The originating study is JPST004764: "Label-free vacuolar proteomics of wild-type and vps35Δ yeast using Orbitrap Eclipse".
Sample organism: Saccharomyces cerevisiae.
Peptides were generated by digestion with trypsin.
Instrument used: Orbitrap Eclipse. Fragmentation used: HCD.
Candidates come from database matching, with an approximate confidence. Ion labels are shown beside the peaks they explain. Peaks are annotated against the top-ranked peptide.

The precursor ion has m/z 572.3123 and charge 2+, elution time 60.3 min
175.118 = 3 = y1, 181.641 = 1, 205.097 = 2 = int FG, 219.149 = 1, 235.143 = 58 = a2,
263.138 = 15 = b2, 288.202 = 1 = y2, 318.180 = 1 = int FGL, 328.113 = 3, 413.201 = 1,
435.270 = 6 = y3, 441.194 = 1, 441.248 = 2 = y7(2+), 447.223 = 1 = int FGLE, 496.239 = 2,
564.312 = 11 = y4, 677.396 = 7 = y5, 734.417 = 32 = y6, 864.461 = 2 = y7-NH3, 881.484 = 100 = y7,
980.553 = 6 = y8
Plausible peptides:
1. YVFGLEFLR: firm, 99%
Molecular formula: C57H82N12O13; Backbone bonds with an ion: 8 of 8; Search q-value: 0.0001